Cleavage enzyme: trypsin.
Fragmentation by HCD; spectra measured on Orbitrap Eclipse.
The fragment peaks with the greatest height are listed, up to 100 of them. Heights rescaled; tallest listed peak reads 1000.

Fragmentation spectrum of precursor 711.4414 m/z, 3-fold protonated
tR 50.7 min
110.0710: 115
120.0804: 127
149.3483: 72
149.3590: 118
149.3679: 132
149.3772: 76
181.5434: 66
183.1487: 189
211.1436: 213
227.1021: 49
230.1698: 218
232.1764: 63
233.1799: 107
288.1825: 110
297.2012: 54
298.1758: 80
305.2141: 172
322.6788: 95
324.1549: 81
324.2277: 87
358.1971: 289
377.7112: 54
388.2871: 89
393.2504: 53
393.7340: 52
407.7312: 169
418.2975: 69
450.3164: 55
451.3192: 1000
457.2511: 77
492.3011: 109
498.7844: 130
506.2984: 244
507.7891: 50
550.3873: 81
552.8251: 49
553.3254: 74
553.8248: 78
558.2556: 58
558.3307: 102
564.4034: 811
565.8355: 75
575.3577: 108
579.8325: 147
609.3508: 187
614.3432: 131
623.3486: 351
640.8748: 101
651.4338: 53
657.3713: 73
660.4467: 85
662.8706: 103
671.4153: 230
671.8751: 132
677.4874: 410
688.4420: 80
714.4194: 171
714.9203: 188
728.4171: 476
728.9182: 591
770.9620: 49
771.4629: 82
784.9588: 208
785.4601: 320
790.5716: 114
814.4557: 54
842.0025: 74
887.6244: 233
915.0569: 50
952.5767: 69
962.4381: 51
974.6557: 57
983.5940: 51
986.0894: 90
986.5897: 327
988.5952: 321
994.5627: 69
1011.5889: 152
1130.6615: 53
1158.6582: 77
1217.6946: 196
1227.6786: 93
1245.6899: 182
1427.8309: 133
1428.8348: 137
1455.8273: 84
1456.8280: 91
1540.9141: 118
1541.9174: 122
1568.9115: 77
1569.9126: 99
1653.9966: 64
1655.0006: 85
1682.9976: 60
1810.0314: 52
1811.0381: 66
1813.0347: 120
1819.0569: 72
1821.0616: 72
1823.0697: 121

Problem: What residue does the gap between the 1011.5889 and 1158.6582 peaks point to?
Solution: The distance between the peaks is 147.0693, which fits the residue mass of phenylalanine (F), 147.0684.

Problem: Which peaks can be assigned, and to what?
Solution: Imm-F 120.0804, LP-CO internal 183.1487, LP internal 211.1436, PE internal 227.1021, b2++ 288.1825, SPL internal 298.1758, whole tag 305.2141, PPE internal 324.1549, PLI internal 324.2277, b4++ 393.2504, y1+ 451.3192, b6++ 506.2984, PPEFS internal 558.2556, b2-NH3+ 558.3307, y2+ 564.4034, b2+ 575.3577, b7++ 579.8325, b8-H2O++ 614.3432, b8++ 623.3486, a3+ 660.4467, b9-H2O++ 662.8706, b3-NH3+ 671.4153, b9++ 671.8751, y3+ 677.4874, b3+ 688.4420, y10-NH3++ 714.4194, y10-NH3++ isotope 714.9203, b10++ 728.4171, b10++ isotope 728.9182, y11-NH3++ 770.9620, y11-NH3++ isotope 771.4629, b11++ 784.9588, b11++ isotope 785.4601, y4+ 790.5716, y5+ 887.6244, y6+ 974.6557, a6+ 983.5940, b6-NH3+ 994.5627, b6+ 1011.5889, a7+ 1130.6615, b7+ 1158.6582, a8+ 1217.6946, b8-H2O+ 1227.6786, b8+ 1245.6899, a10+ 1427.8309, a10+ isotope 1428.8348, b10+ 1455.8273, b10+ isotope 1456.8280, a11+ 1540.9141, a11+ isotope 1541.9174, b11+ 1568.9115, b11+ isotope 1569.9126

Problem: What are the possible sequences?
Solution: [TMTpro]-NRLPPEFSPLIIK[TMTpro]
Match confidence: 0.99

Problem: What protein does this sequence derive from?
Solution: Constitutive coactivator of PPAR-gamma-like protein 1 (FAM120A, Q6A0A9), residues 629 to 641.